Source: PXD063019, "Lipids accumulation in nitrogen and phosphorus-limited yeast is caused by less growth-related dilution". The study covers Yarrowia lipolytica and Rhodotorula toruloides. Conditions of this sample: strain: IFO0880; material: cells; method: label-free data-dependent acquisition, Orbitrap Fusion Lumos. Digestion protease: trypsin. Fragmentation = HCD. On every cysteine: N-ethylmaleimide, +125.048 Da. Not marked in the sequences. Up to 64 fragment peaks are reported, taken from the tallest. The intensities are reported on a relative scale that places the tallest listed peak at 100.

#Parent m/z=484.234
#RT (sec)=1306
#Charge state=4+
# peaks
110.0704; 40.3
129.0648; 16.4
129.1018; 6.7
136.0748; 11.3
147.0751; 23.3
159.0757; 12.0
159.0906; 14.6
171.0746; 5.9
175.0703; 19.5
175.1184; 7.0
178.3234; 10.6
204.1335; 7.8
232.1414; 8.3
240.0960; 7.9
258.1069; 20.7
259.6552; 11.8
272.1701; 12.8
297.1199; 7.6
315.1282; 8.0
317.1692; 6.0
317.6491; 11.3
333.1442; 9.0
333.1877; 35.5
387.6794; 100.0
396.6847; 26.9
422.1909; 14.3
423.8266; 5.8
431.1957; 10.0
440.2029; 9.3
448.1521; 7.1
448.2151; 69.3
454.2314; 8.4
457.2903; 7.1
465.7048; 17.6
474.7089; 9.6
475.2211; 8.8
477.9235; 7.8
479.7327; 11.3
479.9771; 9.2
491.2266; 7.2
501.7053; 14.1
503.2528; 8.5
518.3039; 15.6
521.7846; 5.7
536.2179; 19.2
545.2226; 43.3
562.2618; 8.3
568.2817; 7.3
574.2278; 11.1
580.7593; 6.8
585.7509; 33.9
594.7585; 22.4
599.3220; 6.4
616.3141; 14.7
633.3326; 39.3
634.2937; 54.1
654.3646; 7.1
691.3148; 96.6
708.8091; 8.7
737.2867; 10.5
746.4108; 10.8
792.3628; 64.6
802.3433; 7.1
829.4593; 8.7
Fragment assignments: y4 (518.3039), y4²⁺ (259.6552), y5 +D (633.3326), y5²⁺ (317.1692), y6 +I (746.4108), y10²⁺ (599.3220), y11³⁺ +Y (454.2314), b5 (574.2278), b6 +Y (737.2867), b8²⁺ +HQ (501.7053), b9²⁺ +S (545.2226), b10²⁺ +V (594.7585), b12²⁺ +ID (708.8091), y1-H2O (129.1018), y5-NH3 (616.3141), y9-H2O²⁺ (521.7846), b9-H2O²⁺ (536.2179), b10-H2O²⁺ (585.7509), precursor-H2O⁴⁺ (479.7327), precursor-NH3⁴⁺ (479.9771), imm. H (110.0704), imm. Y (136.0748)
Ranked matches:
- HGSYEYHQSVIDNTRK | 85%
Theoretical neutral mass: 1932.9078 Da
Bond coverage: 7 of 15
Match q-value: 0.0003
Precursor neutral mass: 1932.907 Da
Termini: one end was not made by the enzyme
Residues the ladder does not order: H1-E5, H7-Q8, N13-K16